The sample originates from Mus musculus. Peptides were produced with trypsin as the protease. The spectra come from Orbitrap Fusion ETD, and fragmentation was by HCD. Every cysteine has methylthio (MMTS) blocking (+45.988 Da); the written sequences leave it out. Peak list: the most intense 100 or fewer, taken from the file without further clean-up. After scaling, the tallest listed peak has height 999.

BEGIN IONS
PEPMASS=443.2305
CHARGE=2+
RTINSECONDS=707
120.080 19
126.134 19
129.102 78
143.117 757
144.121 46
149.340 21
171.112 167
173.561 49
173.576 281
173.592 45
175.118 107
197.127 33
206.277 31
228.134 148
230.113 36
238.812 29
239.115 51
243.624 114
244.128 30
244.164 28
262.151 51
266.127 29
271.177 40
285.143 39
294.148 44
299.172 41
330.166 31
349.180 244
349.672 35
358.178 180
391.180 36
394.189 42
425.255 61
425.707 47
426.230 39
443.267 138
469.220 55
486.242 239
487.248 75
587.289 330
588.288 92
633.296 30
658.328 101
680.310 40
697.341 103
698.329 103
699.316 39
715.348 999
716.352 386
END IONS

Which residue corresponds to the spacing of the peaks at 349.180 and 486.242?
The distance between the peaks is 137.062, which fits the residue mass of histidine (H), 137.059.

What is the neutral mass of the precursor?
Applying (m/z − 1.00728) × 2 yields 884.446 Da.

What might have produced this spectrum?
#1 GIGATHSSR 99%

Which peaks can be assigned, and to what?
  175.118 y1+
  262.151 y2+
  349.180 y3+
  486.242 y4+
  243.624 y4++
  587.289 y5+
  294.148 y5++
  658.328 y6+
  715.348 y7+
  358.178 y7++
  171.112 b2+
  228.134 b3+
  299.172 b4+
  469.220 y4-NH3+
  285.143 y5-H2O++
  697.341 y7-H2O+
  143.117 a2+
  271.177 a4+
  230.113 internal GAT
  239.115 internal TH
  144.121 a2+ isotope
  244.128 y4++ isotope
  487.248 y4+ isotope
  588.288 y5+ isotope
  716.352 y7+ isotope

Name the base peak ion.
What appears at m/z 715.348 is y7+, namely the last 7 residues (GATHSSR), charge 1+.

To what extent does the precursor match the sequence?
Calculated m/z: 443.2305; error: 0.0 ppm.